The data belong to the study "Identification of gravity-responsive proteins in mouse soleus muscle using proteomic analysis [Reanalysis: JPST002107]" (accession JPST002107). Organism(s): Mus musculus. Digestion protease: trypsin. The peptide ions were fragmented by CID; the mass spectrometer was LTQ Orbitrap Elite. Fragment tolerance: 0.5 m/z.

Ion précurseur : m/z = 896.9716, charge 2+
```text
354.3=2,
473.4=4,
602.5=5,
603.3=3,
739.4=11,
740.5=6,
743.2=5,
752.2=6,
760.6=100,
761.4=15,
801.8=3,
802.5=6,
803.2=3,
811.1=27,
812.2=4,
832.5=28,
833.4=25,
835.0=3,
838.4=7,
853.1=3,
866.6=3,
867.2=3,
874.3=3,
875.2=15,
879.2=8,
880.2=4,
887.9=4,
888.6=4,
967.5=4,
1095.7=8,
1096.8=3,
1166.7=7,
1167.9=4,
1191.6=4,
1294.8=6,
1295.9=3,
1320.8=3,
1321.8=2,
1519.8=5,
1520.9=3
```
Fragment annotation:
y_3 +K(+57.02)LR: 473.4
y_4 +E: 602.5
y_5 +H: 739.4
y_6 +V: 838.4
y_7 +E: 967.5
y_8 +Q: 1095.7
y_9 +A: 1166.7
y_10 +Q: 1294.8
y_12 +PQ: 1519.8
y_12^2+: 760.6
y_13^2+ +T: 811.1
b_11: 1191.6
b_12 +E: 1320.8
y_5 isotope: 740.5
y_8 isotope: 1096.8
y_9 isotope: 1167.9
y_10 isotope: 1295.9
b_12 isotope: 1321.8
y_12 isotope: 1520.9
Leading candidate: TATPQQAQEVHEK(+57.02)LR [more likely than not, 70%]